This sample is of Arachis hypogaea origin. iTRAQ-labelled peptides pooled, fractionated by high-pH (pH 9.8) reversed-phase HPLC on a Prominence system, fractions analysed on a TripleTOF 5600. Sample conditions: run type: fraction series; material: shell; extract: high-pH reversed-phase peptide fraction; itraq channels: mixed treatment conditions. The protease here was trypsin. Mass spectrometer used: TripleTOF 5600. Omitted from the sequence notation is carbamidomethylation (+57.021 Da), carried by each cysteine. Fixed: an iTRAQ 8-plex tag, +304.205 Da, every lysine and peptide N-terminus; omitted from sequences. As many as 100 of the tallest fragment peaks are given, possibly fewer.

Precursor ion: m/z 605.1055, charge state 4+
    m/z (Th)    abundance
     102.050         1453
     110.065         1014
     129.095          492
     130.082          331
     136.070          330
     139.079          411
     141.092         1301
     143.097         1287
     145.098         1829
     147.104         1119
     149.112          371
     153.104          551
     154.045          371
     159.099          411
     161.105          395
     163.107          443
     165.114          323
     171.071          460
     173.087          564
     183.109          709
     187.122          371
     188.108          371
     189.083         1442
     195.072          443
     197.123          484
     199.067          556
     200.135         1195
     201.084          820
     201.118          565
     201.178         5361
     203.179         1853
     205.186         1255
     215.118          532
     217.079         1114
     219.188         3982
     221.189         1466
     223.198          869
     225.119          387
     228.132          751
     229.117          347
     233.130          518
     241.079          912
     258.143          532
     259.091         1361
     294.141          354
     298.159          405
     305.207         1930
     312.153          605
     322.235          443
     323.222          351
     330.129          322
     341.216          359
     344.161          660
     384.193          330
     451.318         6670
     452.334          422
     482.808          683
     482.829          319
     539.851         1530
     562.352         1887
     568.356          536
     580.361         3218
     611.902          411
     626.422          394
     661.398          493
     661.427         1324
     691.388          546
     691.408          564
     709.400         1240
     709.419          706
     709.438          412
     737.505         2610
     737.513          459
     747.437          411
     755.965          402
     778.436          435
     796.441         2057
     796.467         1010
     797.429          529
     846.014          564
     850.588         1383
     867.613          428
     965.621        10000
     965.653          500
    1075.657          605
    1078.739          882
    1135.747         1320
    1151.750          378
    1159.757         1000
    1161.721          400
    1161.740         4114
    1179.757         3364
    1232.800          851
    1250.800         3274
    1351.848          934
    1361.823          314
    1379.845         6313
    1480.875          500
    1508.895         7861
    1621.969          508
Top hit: KLDLTAEELSEEK, almost certain, 99%
Modified residues: only the fixed ones
Calculated mass: 2416.3829 Da
Precursor error: +4.1 ppm
Intensity explained: 49%
Fragment ions: [(229.12, "LD internal"), (259.09, "EE internal"), (330.13, "AEE internal"), (451.32, "y1+"), (539.85, "b4++"), (562.35, "y2-H2O+"), (580.36, "y2+"), (691.39, "y3-H2O+"), (709.40, "y3+"), (737.51, "b1+"), (778.44, "y4-H2O+"), (796.44, "y4+"), (850.59, "b2+"), (965.62, "b3+"), (1161.74, "b5-H2O+"), (1179.76, "b5+"), (1232.80, "b6-H2O+"), (1250.80, "b6+"), (1351.85, "a7+"), (1361.82, "b7-H2O+"), (1379.85, "b7+"), (1480.88, "a8+"), (1508.90, "b8+"), (1621.97, "b9+")]